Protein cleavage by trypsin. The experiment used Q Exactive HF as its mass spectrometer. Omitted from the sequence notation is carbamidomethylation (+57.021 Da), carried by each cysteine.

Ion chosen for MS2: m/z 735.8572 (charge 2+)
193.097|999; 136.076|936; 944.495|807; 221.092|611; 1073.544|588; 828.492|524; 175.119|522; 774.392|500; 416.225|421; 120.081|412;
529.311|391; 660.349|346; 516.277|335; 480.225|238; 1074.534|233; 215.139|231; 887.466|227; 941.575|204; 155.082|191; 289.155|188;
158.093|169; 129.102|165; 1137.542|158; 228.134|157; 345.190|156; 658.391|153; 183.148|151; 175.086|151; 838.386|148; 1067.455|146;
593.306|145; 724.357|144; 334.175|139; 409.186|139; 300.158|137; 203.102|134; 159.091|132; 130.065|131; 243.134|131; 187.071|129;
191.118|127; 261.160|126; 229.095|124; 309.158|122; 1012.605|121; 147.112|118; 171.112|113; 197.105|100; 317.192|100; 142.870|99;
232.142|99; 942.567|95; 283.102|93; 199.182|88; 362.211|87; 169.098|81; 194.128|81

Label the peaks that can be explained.
175.12: y1, 409.19: y3, 480.23: y4, 593.31: y5, 724.36: y6, 838.39: y7, 1137.54: y10, 221.09: b2, 334.18: b3, 158.09: y1-NH3, 345.19: y3-CH4SO, 416.23: y4-CH4SO, 529.31: y5-CH4SO, 660.35: y6-CH4SO, 774.39: y7-CH4SO, 944.50: y9-CH4SO, 1073.54: y10-CH4SO, 193.10: a2, 136.08: imm Y

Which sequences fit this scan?
* GYIEGLNMLASM(ox)R - very strong

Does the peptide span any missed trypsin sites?
None present.

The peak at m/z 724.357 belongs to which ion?
m/z 724.357: y6, the last 6 residues (MLASMR), charge 1+.